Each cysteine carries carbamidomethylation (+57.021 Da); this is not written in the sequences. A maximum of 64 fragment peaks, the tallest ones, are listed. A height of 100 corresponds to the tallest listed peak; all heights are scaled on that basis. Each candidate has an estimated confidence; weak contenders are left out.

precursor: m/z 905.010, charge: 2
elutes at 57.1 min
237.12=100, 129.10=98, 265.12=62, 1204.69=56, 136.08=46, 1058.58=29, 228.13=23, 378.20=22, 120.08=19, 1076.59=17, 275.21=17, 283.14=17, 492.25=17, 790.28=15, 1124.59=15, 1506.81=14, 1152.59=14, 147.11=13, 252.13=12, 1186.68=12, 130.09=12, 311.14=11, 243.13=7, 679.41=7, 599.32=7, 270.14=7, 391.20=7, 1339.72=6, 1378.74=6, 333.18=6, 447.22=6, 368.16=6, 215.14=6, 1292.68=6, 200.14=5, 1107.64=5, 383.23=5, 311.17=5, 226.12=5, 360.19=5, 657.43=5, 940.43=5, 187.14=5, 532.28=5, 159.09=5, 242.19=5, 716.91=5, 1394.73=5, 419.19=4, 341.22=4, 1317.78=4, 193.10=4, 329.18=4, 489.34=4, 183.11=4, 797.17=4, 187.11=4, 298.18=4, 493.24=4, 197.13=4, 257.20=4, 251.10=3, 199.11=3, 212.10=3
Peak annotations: y1-H2O 129.10 | y1-NH3 130.09 | Y immonium 136.08 | y1 147.11 | int. TL-CO 187.14 | int. VP 197.13 | int. LN-CO 200.14 | int. TL 215.14 | int. LN 228.13 | a2 237.12 | int. LK 242.19 | int. PAT-H2O 252.13 | y2-H2O 257.20 | b2 265.12 | int. PAT 270.14 | y2 275.21 | int. LPS 298.18 | int. LNL 341.22 | b3-H2O 360.19 | b3 378.20 | int. PATL 383.23 | int. YLN 391.20 | y4 489.34 | b4 492.25 | y6 657.43 | b8 940.43 | y10 1107.64 | a10 1124.59 | b10 1152.59 | y11-H2O 1186.68 | y11 1204.69 | y12 1317.78
Candidate: TYLNLPSEIVPATLKK with a sodium ion in place of a proton (+21.982 Da); the site is not settled [90%]
Precursor neutral mass: 1808.005 Da

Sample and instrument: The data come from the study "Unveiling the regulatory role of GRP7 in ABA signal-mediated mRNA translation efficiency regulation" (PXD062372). Derived from Arabidopsis thaliana. Conditions of this sample: material: seedlings, 3 days old; strain: Col-0; genotype: pACTIN2::FLAG-eL18y transgenic; extract: anti-FLAG immunoprecipitate; method: in-gel digest, nanoLC-MS/MS Q Exactive. Digestion enzyme: trypsin. Fragmented by HCD.